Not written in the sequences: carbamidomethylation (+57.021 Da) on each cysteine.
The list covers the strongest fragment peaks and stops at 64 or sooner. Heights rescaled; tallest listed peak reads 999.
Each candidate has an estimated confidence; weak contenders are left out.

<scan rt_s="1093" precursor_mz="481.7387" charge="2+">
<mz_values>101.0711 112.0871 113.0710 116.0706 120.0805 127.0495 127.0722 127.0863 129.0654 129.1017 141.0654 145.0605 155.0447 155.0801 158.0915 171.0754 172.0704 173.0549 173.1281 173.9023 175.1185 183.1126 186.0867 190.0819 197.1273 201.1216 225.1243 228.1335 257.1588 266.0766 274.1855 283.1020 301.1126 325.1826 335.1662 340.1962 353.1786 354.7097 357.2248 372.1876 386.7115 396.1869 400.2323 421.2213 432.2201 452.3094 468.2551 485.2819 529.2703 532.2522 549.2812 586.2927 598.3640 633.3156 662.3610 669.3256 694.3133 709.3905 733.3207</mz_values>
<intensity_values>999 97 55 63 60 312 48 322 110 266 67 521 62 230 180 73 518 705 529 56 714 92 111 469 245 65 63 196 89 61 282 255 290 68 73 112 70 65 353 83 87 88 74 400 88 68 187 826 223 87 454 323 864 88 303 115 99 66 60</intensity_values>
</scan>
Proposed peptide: DGQLQM[Oxidation]VR (prob. 0.99)
Chemical formula: C38H67N13O14S; Precursor mass error: -2.4 ppm; Intensity explained: 56%; Bond coverage: 6 of 7; Protein: Tenascin-X (TNXB, P22105); Organism: Homo sapiens; Observed mass: 961.463 Da
Marked peaks: immonium Q = 101.0711 | immonium R-NH3 = 112.0871 | a2+ = 145.0605 | b2-H2O+ = 155.0447 | y1-NH3+ = 158.0915 | b2+ = 173.0549 | y1+ = 175.1185 | y2-NH3+ = 257.1588 | y2+ = 274.1855 | b3-H2O+ = 283.1020 | b3+ = 301.1126 | y3-CH4SO+ = 357.2248 | b4-H2O+ = 396.1869 | y3+ = 421.2213 | y4-CH4SO+ = 485.2819 | y4-NH3+ = 532.2522 | y4+ = 549.2812 | y5-CH4SO+ = 598.3640 | y5+ = 662.3610

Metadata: The origin of the sample is Homo sapiens. Recorded for this sample: material: normal palmar fascia explant tissue; clinical group: normal (carpal tunnel surgery control). Protease for the digest: trypsin. Data were collected on Q Exactive.